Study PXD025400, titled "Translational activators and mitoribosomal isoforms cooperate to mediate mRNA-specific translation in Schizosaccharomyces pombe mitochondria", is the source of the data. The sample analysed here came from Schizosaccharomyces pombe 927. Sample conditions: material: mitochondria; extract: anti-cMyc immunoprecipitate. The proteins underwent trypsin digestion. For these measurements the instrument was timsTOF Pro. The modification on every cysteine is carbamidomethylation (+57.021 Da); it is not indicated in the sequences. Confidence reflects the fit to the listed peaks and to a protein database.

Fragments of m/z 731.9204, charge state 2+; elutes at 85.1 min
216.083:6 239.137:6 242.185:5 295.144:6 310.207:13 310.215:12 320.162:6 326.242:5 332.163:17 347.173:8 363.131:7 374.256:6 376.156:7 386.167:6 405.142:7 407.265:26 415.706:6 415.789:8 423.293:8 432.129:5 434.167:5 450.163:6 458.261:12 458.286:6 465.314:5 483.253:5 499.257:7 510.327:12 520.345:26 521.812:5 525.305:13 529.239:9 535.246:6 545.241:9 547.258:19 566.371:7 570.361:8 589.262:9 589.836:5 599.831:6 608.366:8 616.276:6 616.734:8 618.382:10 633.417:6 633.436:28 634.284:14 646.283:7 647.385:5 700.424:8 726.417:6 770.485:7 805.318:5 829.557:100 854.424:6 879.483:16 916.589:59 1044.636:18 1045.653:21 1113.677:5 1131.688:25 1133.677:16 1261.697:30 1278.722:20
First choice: ALM[+15.9949]SQSPVIIFLK, 99%
Monoisotopic mass: 1461.8265 Da; Error: -0.2 ppm; Neutral mass: 1461.826 Da; Stretches of unproven order: A1-L2, P7-V8, F11-K13
Fragment matches:
216.083 6 ?
239.137 6 ?
242.185 5 y(2)-H2O
295.144 6 ?
310.207 13 ?
310.215 12 internal-PVI
320.162 6 ?
326.242 5 internal-VII
332.163 17 b(3)
347.173 8 ?
363.131 7 ?
374.256 6 ?
376.156 7 ?
386.167 6 ?
405.142 7 ?
407.265 26 y(3)
415.706 6 ?
415.789 8 ?
423.293 8 ?
432.129 5 ?
434.167 5 ?
450.163 6 internal-M[+15.9949]SQS
458.261 12 ?
458.286 6 ?
465.314 5 ?
483.253 5 ?
499.257 7 ?
510.327 12 ?
520.345 26 y(4)
521.812 5 ?
525.305 13 ?
529.239 9 b(5)-H2O
535.246 6 ?
545.241 9 ?
547.258 19 b(5)
566.371 7 ?
570.361 8 ?
589.262 9 ?
589.836 5 ?
599.831 6 ?
608.366 8 ?
616.276 6 b(6)-H2O
616.734 8 ?
618.382 10 ?
633.417 6 ?
633.436 28 y(5)
634.284 14 b(6)
646.283 7 ?
647.385 5 ?
700.424 8 ?
726.417 6 ?
770.485 7 ?
805.318 5 ?
829.557 100 y(7)
854.424 6 ?
879.483 16 ?
916.589 59 y(8)
1044.636 18 y(9)
1045.653 21 ?
1113.677 5 y(10)-H2O
1131.688 25 y(10)
1133.677 16 ?
1261.697 30 y(11)-NH3
1278.722 20 y(11)